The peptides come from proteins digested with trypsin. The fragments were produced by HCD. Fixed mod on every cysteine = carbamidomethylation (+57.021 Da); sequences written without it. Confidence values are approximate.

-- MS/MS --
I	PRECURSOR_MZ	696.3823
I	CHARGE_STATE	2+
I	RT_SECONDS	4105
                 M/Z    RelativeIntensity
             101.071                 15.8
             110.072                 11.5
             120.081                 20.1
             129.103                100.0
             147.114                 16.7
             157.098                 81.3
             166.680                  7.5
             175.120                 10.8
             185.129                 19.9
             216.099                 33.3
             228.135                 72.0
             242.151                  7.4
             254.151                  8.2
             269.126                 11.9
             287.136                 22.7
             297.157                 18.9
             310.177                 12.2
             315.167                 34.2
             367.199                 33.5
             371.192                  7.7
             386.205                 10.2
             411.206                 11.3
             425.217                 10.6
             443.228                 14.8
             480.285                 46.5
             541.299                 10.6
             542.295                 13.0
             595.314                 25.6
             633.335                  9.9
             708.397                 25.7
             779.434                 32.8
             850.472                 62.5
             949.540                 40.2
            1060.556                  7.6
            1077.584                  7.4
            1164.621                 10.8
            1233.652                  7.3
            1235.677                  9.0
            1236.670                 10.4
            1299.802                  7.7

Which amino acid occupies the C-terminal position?
K, lysine.

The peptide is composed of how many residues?
Peptide length = 13 residues.

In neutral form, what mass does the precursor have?
It is 1390.750 Da, since (m/z − 1.00728) × 2 gives that value.

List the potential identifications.
1) (carb)-IASQVAALDLGYK [near certain, 99%]

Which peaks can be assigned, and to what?
immonium Q = 101.071, a1 = 129.103, y1 = 147.114, b1 = 157.098, internal-AL = 185.129, internal-SQ = 216.099, b2 = 228.135, internal-VAA = 242.151, internal-ASQ-H2O = 269.126, internal-ASQ = 287.136, b3-H2O = 297.157, y2 = 310.177, b3 = 315.167, y3 = 367.199, internal-AALD = 371.192, internal-ASQV = 386.205, b4-H2O = 425.217, b4 = 443.228, y4 = 480.285, b5 = 542.295, y5 = 595.314, y6 = 708.397, y7 = 779.434, y8 = 850.472, y9 = 949.540, y12 = 1235.677, y12 M+1 = 1236.670